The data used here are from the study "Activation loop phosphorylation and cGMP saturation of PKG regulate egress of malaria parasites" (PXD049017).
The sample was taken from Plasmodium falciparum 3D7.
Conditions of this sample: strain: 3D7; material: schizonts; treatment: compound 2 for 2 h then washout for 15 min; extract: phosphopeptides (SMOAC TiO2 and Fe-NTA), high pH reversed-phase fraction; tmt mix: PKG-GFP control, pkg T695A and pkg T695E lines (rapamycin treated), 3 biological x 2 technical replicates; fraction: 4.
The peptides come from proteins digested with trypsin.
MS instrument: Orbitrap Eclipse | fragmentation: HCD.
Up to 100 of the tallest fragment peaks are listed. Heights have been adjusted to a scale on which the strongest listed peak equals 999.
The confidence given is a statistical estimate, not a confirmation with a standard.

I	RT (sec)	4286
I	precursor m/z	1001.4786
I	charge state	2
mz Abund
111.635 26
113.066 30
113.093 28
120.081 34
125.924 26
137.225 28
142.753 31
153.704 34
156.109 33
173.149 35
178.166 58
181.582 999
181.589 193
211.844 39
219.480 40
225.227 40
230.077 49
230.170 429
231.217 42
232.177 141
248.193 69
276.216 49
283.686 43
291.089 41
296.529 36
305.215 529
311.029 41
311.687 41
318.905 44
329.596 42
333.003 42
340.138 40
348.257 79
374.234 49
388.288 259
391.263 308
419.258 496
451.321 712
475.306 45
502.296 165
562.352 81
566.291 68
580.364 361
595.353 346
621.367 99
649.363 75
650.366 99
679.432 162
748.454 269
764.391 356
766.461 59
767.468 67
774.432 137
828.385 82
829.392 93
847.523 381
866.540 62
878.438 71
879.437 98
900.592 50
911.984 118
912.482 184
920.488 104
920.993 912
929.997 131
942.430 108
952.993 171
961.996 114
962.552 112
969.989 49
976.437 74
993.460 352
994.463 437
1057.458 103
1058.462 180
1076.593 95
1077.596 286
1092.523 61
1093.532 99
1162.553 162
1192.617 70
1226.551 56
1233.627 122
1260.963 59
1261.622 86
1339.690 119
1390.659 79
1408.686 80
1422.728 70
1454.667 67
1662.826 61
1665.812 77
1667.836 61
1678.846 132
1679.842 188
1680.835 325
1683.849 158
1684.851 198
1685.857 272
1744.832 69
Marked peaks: 451.321 [y1 +K(+304.21)], 580.364 [y2 +E], 679.432 [y3 +V], 419.258 [b1 +(+304.21)-N], 566.291 [b2 +M(+15.99)], 828.385 [b4 +FD], 942.430 [b5 +N], 1057.458 [b6 +D], 562.352 [y2-H2O], 748.454 [y4-H3PO4], 847.523 [y5-H3PO4], 962.552 [y6-H3PO4], 1076.593 [y7-H3PO4], 502.296 [b2-CH4SO], 649.363 [b3-CH4SO], 764.391 [b4-CH4SO], 878.438 [b5-CH4SO], 993.460 [b6-CH4SO], 1092.523 [b7-CH4SO], 391.263 [a1], 120.081 [immonium F], 305.215 [cleaved tag], 994.463 [b6-CH4SO iso1]
Putative peptide: (+304.21)-NM(+15.99)FDNDVS(+79.97)VEK(+304.21)
Reliability: 0.99
Formula: C70[13C]14H135N16[15N]4O31PS; Precursor error: +0.7 ppm; Bonds covered: 8 of 10; From protein: Myosin E, putative (PF3D7_0613900, C6KSY1)